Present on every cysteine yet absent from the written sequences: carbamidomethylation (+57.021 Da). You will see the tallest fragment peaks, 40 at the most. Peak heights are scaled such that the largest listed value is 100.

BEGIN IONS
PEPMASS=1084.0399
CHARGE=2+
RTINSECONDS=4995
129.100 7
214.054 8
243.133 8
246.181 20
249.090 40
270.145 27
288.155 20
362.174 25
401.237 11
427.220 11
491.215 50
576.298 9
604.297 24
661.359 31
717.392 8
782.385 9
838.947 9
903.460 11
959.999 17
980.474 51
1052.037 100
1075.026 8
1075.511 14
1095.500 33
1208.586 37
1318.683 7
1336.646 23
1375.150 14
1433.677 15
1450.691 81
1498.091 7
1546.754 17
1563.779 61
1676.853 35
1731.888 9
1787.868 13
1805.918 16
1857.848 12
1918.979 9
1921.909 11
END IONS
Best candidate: TM[Oxidation]LELLNQLDGFDSRGDVK, secure, 99%
Chemical formula: C92H151N25O33S
Theoretical neutral mass: 2166.0627 Da
Backbone bonds with an ion: 11 of 18
Observed mass: 2166.065 Da
Order taken from the database: T1-M2, G11-D13, S14-D17, V18-K19
Ion assignments:
mz,ion
129.100,y1-H2O
243.133,internal LE
246.181,y2
249.090,b2
362.174,b3
427.220,b4-CH4SO
491.215,b4
604.297,b5
661.359,y6
717.392,b6
782.385,y14²⁺
838.947,y15²⁺
903.460,y16²⁺
959.999,y17²⁺
980.474,y9
1052.037,prec-CH4SO²⁺
1075.026,prec-H2O²⁺
1075.511,prec-NH3²⁺
1095.500,y10
1208.586,y11
1336.646,y12
1433.677,y13-NH3
1450.691,y13
1546.754,y14-NH3
1563.779,y14
1676.853,y15
1787.868,y16-H2O
1805.918,y16
1918.979,y17
1921.909,b17

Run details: The sample is from Homo sapiens. Peptides were generated by digestion with trypsin. Fragmentation by HCD.